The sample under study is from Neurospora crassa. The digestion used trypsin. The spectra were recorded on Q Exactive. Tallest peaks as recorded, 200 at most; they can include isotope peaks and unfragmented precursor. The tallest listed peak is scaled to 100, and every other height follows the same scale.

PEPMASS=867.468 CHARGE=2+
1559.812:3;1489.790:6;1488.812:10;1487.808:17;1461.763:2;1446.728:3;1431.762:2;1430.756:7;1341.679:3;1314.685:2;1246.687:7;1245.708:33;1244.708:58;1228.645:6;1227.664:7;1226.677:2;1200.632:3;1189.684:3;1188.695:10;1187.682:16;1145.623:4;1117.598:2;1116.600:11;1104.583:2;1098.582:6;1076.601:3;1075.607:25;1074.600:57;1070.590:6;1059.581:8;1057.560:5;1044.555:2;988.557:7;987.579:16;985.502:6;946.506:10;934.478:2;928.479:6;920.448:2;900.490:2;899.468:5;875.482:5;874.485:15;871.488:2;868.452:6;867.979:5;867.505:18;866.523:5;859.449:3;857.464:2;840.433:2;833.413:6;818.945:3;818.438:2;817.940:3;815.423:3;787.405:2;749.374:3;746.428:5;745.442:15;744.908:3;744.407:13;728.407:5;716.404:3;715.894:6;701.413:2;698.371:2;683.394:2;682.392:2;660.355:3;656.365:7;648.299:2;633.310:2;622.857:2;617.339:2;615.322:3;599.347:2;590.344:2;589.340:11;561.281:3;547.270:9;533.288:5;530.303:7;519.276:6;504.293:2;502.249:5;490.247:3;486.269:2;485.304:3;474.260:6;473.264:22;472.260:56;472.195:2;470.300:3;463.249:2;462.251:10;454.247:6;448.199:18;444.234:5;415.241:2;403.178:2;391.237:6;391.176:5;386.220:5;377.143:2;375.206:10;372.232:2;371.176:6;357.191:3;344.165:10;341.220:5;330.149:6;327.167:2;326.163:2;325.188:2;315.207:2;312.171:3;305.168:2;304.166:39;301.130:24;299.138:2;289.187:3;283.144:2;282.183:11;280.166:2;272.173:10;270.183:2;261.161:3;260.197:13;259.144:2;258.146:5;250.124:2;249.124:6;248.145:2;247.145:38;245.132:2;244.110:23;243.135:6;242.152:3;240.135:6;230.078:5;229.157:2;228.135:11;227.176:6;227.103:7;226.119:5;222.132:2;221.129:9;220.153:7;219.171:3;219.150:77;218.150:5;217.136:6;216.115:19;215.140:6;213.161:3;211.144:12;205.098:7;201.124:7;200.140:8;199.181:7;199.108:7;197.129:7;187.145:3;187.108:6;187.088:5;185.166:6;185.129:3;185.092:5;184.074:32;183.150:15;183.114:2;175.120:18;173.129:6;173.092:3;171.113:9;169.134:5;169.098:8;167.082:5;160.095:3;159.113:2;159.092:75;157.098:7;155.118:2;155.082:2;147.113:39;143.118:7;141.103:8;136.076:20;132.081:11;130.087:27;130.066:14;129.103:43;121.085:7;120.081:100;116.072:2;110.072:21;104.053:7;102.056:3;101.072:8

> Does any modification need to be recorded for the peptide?
No, none to report.

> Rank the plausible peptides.
1. VFGWGLSLERPTMIK	90%

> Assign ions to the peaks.
147.113,y1 +K
260.197,y2 +I
391.237,y3 +M
589.340,y5 +PT
745.442,y6 +R
874.485,y7 +E
987.579,y8 +L
1074.600,y9 +S
1187.682,y10 +L
1244.708,y11 +G
622.857,y11²⁺
715.894,y12²⁺ +W
1487.808,y13 +G
744.407,y13²⁺
817.940,y14²⁺ +F
247.145,b2 +VF
304.166,b3 +G
490.247,b4 +W
547.270,b5 +G
660.355,b6 +L
1145.623,b10
129.103,y1-H2O
130.087,y1-NH3
728.407,y6-NH3
857.464,y7-NH3
219.150,a2
462.251,a4
519.276,a5
143.118,internal-GL-CO
171.113,internal-GL
173.129,internal-LS-CO
183.114,internal-LS-H2O
199.108,internal-PT
201.124,internal-LS
205.098,internal-FG
215.140,internal-LE-CO
216.115,internal-GW-CO
217.136,internal-MI-CO
240.135,internal-GLS-H2O
243.135,internal-LE
244.110,internal-GW
245.132,internal-MI
258.146,internal-GLS
301.130,internal-GWG
330.149,internal-PTM
357.191,internal-WGL
391.176,internal-FGW
448.199,internal-FGWG
486.269,internal-SLER
102.056,E immonium
104.053,M immonium
120.081,F immonium
159.092,W immonium
121.085,F immonium 13C
160.095,W immonium 13C
220.153,a2 13C
305.168,b3 13C
590.344,y5 13C
744.908,y13²⁺ 13C
818.438,y14²⁺ 13C
818.945,y14²⁺ 13C2
875.482,y7 13C
1075.607,y9 13C
1076.601,y9 13C2
1188.695,y10 13C
1245.708,y11 13C
1488.812,y13 13C